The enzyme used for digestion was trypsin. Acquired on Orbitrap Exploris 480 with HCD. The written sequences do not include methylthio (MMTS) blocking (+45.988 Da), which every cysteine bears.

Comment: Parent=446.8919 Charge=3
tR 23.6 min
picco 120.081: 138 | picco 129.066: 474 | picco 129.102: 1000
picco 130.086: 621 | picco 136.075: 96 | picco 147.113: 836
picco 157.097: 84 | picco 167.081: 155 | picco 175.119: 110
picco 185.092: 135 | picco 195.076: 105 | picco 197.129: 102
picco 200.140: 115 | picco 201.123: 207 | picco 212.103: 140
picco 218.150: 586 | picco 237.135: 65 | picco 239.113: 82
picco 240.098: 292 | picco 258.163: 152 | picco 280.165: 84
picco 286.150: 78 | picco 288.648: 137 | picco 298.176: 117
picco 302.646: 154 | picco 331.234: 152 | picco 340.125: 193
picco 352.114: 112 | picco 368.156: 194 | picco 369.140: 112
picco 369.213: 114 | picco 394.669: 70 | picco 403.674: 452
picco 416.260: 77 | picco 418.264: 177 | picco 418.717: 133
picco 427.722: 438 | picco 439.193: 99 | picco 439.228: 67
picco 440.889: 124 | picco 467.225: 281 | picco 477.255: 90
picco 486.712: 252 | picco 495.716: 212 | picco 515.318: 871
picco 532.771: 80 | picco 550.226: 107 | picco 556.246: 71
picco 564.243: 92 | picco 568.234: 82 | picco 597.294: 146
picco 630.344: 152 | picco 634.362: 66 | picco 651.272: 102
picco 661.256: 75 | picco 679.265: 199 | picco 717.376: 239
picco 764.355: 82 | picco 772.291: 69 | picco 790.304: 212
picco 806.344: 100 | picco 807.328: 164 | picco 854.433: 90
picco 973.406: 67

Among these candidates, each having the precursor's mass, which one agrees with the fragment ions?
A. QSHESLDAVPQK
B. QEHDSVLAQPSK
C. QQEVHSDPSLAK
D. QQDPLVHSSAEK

Option C. Matched b and y ions per candidate: 1 for A, 1 for B, 11 for C and 1 for D.

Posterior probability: 99%
Labelled peaks:
129.102,y1-18
130.086,y1-17
147.113,y1
157.097,int. PS-28
167.081,int. PS-18
185.092,int. PS
200.140,y2-18
201.123,y2-17
218.150,y2
237.135,int. VH
239.113,b2-18
240.098,b2-17
258.163,y5^2
280.165,int. PSL-18
298.176,int. PSL
302.646,b5-18^2
331.234,y3
340.125,int. HSD
368.156,b3-18
369.140,b3-17
369.213,int. PSLA
403.674,b7-18^2
418.264,y4
418.717,y8-18^2
427.722,y8^2
439.193,int. VHSD
440.889,parent-18^3
467.225,b4-18
477.255,y9^2
495.716,b9-18^2
515.318,y5
532.771,y10-18^2
597.294,y11-17^2
630.344,y6
717.376,y7
806.344,b7-18
807.328,b7-17
854.433,y8